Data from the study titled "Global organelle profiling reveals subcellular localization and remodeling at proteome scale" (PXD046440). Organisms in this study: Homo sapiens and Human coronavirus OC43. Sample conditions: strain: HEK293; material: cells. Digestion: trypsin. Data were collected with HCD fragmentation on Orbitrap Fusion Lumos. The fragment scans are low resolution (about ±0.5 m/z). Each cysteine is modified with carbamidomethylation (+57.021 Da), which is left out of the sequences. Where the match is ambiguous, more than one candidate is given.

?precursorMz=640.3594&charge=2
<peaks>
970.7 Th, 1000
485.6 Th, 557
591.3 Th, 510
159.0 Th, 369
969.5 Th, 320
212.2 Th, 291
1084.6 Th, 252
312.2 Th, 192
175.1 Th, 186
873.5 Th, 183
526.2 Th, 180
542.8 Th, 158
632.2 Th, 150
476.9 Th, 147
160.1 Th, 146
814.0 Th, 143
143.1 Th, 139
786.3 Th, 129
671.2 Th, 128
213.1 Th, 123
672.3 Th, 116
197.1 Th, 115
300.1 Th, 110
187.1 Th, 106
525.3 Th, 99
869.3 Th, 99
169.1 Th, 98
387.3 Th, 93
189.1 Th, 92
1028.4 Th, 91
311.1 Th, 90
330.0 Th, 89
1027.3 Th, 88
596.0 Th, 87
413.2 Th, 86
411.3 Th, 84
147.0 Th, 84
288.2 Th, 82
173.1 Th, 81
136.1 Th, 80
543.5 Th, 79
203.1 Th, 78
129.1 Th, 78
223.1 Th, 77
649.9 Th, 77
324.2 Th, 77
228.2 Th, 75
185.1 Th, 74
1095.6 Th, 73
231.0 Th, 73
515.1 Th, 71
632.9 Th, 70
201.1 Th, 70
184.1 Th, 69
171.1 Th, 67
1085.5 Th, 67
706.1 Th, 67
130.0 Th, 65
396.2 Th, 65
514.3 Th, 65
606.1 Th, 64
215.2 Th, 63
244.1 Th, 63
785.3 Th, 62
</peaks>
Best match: VPNPSNGAGVVLR
Estimated confidence: almost certain, 99%
Molecular formula: C55H94N18O17
Explained intensity: 22%
Cleavages seen: 8 of 12
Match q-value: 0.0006
From protein: 1-phosphatidylinositol 4,5-bisphosphate phosphodiesterase eta-1 (PLCH1, Q4KWH8)
Protein positions: 1604-1616
Measured neutral mass: 1278.704 Da
Order not shown by the fragments: V1-P2, P4-S5, G7-A8, G9-V10
Assigned peaks: 175.1: y1 | 288.2: y2 | 387.3: y3 | 543.5: y5 | 671.2: y7 | 785.3: y8 | 969.5: y10 | 485.6: y10++ | 197.1: b2 | 311.1: b3 | 525.3: y5-H2O | 169.1: a2